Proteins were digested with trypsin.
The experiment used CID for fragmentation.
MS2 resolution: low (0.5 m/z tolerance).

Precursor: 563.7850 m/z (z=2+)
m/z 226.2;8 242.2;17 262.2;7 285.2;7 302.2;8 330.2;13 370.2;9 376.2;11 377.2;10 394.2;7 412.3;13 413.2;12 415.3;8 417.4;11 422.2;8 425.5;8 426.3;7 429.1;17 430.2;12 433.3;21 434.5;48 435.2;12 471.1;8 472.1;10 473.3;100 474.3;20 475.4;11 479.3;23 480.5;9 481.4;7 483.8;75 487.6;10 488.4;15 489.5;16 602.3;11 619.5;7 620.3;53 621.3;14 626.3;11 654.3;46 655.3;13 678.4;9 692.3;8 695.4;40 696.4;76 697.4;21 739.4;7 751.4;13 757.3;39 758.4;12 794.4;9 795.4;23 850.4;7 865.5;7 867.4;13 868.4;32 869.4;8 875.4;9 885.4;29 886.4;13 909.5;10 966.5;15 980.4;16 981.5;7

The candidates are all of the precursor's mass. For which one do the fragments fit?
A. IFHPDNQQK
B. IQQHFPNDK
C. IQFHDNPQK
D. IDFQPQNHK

B
b and y ions matched in the spectrum: 3 for A, 13 for B, 4 for C and 3 for D.

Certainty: 0.99
Fragment assignments: 473.3: y4 | 620.3: y5 | 654.3: b5 | 757.3: y6 | 868.4: y7-NH3 | 885.4: y7 | 433.3: b7++ | 474.3: y4 iso1 | 242.2: b2 | 980.4: b8 | 621.3: y5 iso1 | 751.4: b6 | 867.4: y7-H2O | 655.3: b5 iso1 | 886.4: y7 iso1 | 758.4: y6 iso1 | 626.3: a5 | 376.2: y3 | 602.3: y5-H2O | 370.2: b3 | 869.4: y7-NH3 iso1 | 865.5: b7 | 981.5: b8 iso1 | 262.2: y2 | 739.4: y6-H2O